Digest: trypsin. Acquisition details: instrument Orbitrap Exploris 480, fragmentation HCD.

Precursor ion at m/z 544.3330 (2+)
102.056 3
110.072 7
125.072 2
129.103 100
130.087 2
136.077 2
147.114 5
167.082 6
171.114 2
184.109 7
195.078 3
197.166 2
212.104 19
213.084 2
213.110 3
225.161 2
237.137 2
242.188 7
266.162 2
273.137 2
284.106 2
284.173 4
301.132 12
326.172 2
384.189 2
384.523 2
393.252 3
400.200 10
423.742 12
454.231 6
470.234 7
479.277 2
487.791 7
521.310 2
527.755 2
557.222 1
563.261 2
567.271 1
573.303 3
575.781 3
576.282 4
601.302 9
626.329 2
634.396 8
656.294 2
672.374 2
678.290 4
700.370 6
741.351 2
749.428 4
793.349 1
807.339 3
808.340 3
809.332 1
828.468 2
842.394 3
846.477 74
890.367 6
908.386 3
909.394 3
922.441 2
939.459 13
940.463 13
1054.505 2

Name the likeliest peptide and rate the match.
- IKPDLQFVK | firm, 99%

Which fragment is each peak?
129.103 y1-H2O, 846.477 y7, 423.742 y7++, 601.302 int PDLQF, 634.396 y5, 487.791 y8++, 242.188 b2, 700.370 int PDLQFV, 454.231 int PDLQ, 147.114 y1, 749.428 y6, 393.252 y3, 326.172 int PDL, 225.161 b2-NH3, 130.087 y1-NH3, 479.277 y8-NH3++, 828.468 y7-H2O, 521.310 y4
Further peaks fit a co-eluting peptide: YHVYDETIPNPTDENVHK (4+, m/z 543.51): 284.173 y2, 301.132 b2, 400.200 b3, 563.261 b4, 626.329 y5, 678.290 b5, 807.339 b6, 908.386 b7, 939.459 y8